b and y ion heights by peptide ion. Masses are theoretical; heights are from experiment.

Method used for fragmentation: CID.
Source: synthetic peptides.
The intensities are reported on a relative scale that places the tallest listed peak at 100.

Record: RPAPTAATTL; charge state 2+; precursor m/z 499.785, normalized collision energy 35
• 233.150: 57 y2
• 254.161: 14 b2
• 262.153: 1 b5(2+)
• 325.198: 8 b3
• 333.190: 6 b7(2+)
• 334.197: 18 y3
• 383.714: 21 b8(2+)
• 405.234: 5 y4
• 422.251: 1 b4
• 434.238: 63 b9(2+)
• 476.271: 5 y5
• 523.299: 7 b5
• 577.319: 1 y6
• 594.336: 20 b6
• 665.373: 55 b7
• 674.372: 8 y7
• 745.409: 10 y8
• 766.421: 100 b8
• 842.462: 1 y9
• 867.468: 30 b9

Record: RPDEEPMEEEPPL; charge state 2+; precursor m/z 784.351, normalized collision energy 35
• 229.155: 4 y2
• 254.161: 1 b2
• 326.207: 48 y3
• 369.188: 1 b3
• 455.250: 2 y4
• 492.708: 1 b8(2+)
• 498.231: 1 b4
• 557.229: 1 b9(2+)
• 584.293: 1 y5
• 621.751: 3 b10(2+)
• 627.273: 10 b5
• 670.277: 16 b11(2+)
• 713.335: 2 y6
• 718.804: 4 b12(2+)
• 724.326: 1 b6
• 844.376: 1 y7
• 855.367: 3 b7
• 941.428: 8 y8
• 984.409: 6 b8
• 1070.471: 1 y9
• 1113.452: 10 b9
• 1199.514: 1 y10
• 1242.494: 100 b10
• 1314.541: 1 y11
• 1339.547: 2 b11
• 1411.593: 1 y12
• 1436.600: 1 b12

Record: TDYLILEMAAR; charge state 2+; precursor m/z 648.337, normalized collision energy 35
• 217.082: 2 b2
• 246.156: 17 y2
• 289.142: 1 y5(2+)
• 317.193: 14 y3
• 380.145: 17 b3
• 402.226: 1 y7(2+)
• 448.234: 30 y4
• 458.768: 1 y8(2+)
• 493.229: 24 b4
• 540.299: 12 y9(2+)
• 577.276: 53 y5
• 597.813: 1 y10(2+)
• 606.313: 48 b5
• 690.360: 100 y6
• 719.397: 29 b6
• 803.444: 58 y7
• 848.440: 18 b7
• 916.528: 18 y8
• 979.480: 14 b8
• 1050.518: 31 b9
• 1079.592: 11 y9
• 1121.555: 8 b10
• 1194.619: 1 y10

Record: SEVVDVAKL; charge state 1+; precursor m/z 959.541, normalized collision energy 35
• 316.150: 29 b3
• 331.234: 16 y3
• 415.219: 23 b4
• 430.302: 34 y4
• 530.246: 100 b5
• 545.329: 32 y5
• 629.314: 79 b6
• 644.398: 22 y6
• 700.351: 87 b7
• 743.466: 40 y7
• 828.446: 21 b8
• 872.509: 1 y8

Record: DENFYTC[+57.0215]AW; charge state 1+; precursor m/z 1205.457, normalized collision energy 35
• 359.120: 1 b3
• 436.165: 3 y3
• 506.188: 5 b4
• 537.213: 17 y4
• 669.251: 12 b5
• 700.276: 17 y5
• 770.299: 15 b6
• 847.344: 10 y6
• 930.330: 31 b7
• 961.387: 10 y7
• 1001.367: 100 b8
• 1090.430: 1 y8

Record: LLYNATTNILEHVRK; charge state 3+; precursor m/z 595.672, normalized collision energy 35
• 201.645: 1 y3(2+)
• 227.175: 6 b2
• 270.174: 1 y4(2+)
• 303.214: 1 y2
• 334.696: 1 y5(2+)
• 390.239: 1 b3
• 391.238: 1 y6(2+)
• 402.282: 1 y3
• 504.282: 1 b4
• 504.801: 1 y8(2+)
• 539.341: 1 y4
• 555.325: 2 y9(2+)
• 575.319: 2 b5
• 605.849: 8 y10(2+)
• 641.367: 5 y11(2+)
• 668.384: 1 y5
• 676.366: 1 b6
• 692.367: 1 b12(2+)
• 698.389: 9 y12(2+)
• 741.901: 1 b13(2+)
• 777.414: 1 b7
• 779.920: 100 y13(2+)
• 819.952: 1 b14(2+)
• 836.462: 7 y14(2+)
• 891.457: 1 b8
• 894.552: 1 y7
• 1004.541: 1 b9
• 1008.595: 1 y8
• 1109.643: 1 y9
• 1117.625: 1 b10
• 1210.690: 1 y10
• 1246.668: 1 b11

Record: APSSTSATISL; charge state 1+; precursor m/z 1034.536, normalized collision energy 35
• 332.218: 1 y3
• 343.161: 2 b4
• 433.266: 1 y4
• 444.209: 7 b5
• 504.303: 1 y5
• 531.241: 14 b6
• 591.335: 2 y6
• 602.278: 14 b7
• 692.383: 5 y7
• 703.326: 18 b8
• 779.415: 4 y8
• 816.410: 100 b9
• 866.447: 6 y9
• 903.442: 31 b10
• 963.499: 10 y10

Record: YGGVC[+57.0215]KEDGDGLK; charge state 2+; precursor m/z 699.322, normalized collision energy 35
• 221.092: 6 b2
• 260.197: 3 y2
• 278.114: 20 b3
• 317.218: 62 y3
• 333.157: 1 b6(2+)
• 367.172: 1 y7(2+)
• 377.182: 5 b4
• 431.219: 1 y8(2+)
• 432.245: 4 y4
• 455.192: 3 b8(2+)
• 489.267: 68 y5
• 511.235: 20 y9(2+)
• 537.213: 8 b5
• 541.216: 2 b10(2+)
• 560.769: 16 y10(2+)
• 569.727: 3 b11(2+)
• 589.280: 55 y11(2+)
• 604.294: 26 y6
• 617.790: 55 y12(2+)
• 626.269: 4 b12(2+)
• 665.308: 9 b6
• 733.336: 39 y7
• 794.350: 16 b7
• 861.431: 45 y8
• 909.377: 78 b8
• 966.399: 6 b9
• 1021.462: 78 y9
• 1081.426: 100 b10
• 1120.530: 4 y10
• 1138.447: 11 b11
• 1177.552: 5 y11
• 1234.573: 4 y12
• 1251.531: 40 b12

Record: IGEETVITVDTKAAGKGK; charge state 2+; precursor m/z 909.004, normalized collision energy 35
• 300.155: 3 b3
• 332.229: 1 y3
• 389.251: 6 y4
• 429.198: 10 b4
• 438.251: 1 y9(2+)
• 460.288: 7 y5
• 530.246: 3 b5
• 531.325: 14 y6
• 538.309: 4 y11(2+)
• 594.851: 5 y12(2+)
• 629.314: 18 b6
• 644.385: 2 y13(2+)
• 659.420: 5 y7
• 679.364: 3 b13(2+)
• 742.398: 18 b7
• 743.393: 4 b15(2+)
• 759.430: 11 y15(2+)
• 760.468: 55 y8
• 807.441: 12 b16(2+)
• 823.952: 9 y16(2+)
• 835.952: 19 b17(2+)
• 843.446: 7 b8
• 852.462: 11 y17(2+)
• 875.495: 42 y9
• 942.514: 5 b9
• 974.563: 32 y10
• 1057.541: 25 b10
• 1075.611: 100 y11
• 1158.589: 2 b11
• 1188.695: 92 y12
• 1286.684: 3 b12
• 1287.763: 22 y13
• 1357.721: 7 b13
• 1388.811: 9 y14
• 1428.758: 11 b14
• 1485.780: 4 b15
• 1517.853: 1 y15
• 1613.875: 5 b16
• 1670.896: 1 b17
• 1703.917: 1 y17

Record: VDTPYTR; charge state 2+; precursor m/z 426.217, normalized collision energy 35
• 175.119: 3 y1
• 215.103: 48 b2
• 268.645: 2 y4(2+)
• 276.167: 4 y2
• 316.150: 56 b3
• 319.169: 51 y5(2+)
• 413.203: 1 b4
• 439.230: 6 y3
• 536.283: 91 y4
• 576.266: 2 b5
• 637.330: 100 y5
• 677.314: 1 b6
• 752.357: 7 y6

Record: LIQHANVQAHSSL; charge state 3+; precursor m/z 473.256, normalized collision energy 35
• 219.134: 3 y2
• 222.116: 1 y4(2+)
• 227.175: 25 b2
• 246.650: 1 b4(2+)
• 282.169: 2 b5(2+)
• 306.166: 2 y3
• 321.664: 7 y6(2+)
• 339.190: 9 b6(2+)
• 355.234: 2 b3
• 371.198: 12 y7(2+)
• 388.724: 18 b7(2+)
• 428.220: 4 y8(2+)
• 443.225: 9 y4
• 452.754: 16 b8(2+)
• 463.738: 30 y9(2+)
• 488.272: 4 b9(2+)
• 492.293: 2 b4
• 514.262: 28 y5
• 532.268: 9 y10(2+)
• 556.802: 6 b10(2+)
• 563.330: 3 b5
• 596.297: 100 y11(2+)
• 600.318: 6 b11(2+)
• 642.321: 30 y6
• 643.834: 38 b12(2+)
• 652.839: 21 y12(2+)
• 677.373: 12 b6
• 741.389: 6 y7
• 776.441: 10 b7
• 855.432: 1 y8
• 904.500: 1 b8
• 926.469: 2 y9
• 975.537: 1 b9
• 1063.528: 1 y10
• 1191.587: 1 y11